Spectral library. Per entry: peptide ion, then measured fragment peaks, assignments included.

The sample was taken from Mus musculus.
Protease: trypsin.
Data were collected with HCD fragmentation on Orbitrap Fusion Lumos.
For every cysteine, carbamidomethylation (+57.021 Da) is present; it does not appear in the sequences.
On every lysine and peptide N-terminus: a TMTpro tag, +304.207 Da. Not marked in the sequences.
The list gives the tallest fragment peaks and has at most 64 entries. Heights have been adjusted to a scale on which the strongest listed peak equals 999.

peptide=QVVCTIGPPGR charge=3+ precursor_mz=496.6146
102.055 75
110.071 437
149.147 130
149.155 77
173.128 179
175.119 236 y1
178.265 66
201.123 127
230.170 109
240.134 150
243.162 107
257.159 250
258.145 192
271.672 190
276.167 210
285.670 554
296.204 96
305.214 151 tag ion
329.193 78 y3
336.193 238
349.690 100
350.191 999
371.214 277
376.252 353
392.736 119
406.733 252
426.246 214 y4
433.273 862 b1
440.283 83
451.320 463
483.268 569 y5
485.315 78
501.767 166
502.268 197
504.349 75 a2
513.311 262
532.342 666 b2
558.309 140
558.810 189
564.405 419
570.333 157
575.352 105
596.351 157 y6
631.411 259 b3
643.362 114
643.863 346
676.399 116
677.490 232
686.877 124
687.379 814
697.399 138 y7
699.375 119
700.432 66
747.438 195
748.408 86
790.575 65
847.405 66
857.432 183 y8
862.464 213
1129.593 85
1130.596 153
1215.631 65
1216.625 183
1217.628 235
ID confidence: 0.99

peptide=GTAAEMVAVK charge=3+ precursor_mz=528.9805
102.055 53 immonium E
104.053 201 immonium M
110.071 51
136.076 24
143.118 53 int VA-CO
171.113 30 int VA
173.128 19
175.119 15
178.254 12
178.264 36
201.087 30 int AE
203.121 29 int MV-CO
230.170 59
231.117 16 int MV
258.658 14
275.698 12 y2(2+)
288.203 15
302.153 13 int MVA
303.184 43
305.215 48 tag ion
323.225 32
360.756 63
362.235 11 b1
367.704 77
388.287 31
433.225 34
450.314 20
451.320 520 y1
463.284 41 b2
468.278 34
470.273 17
474.812 10
489.587 17
490.295 12
495.593 30
506.327 12 a3
534.321 169 b3
549.387 12
550.389 353 y2
577.360 11 a4
603.372 15
605.359 224 b4
620.424 13
621.426 367 y3
658.375 13
702.447 14
706.406 58 a5
720.495 55 y4
733.399 33
734.401 999 b5
751.361 17
789.478 13
837.447 32 a6
847.426 13 b6-H2O
864.438 21
865.441 424 b6
880.432 11
964.512 26 b7
1035.545 13 b8
ID confidence: 0.99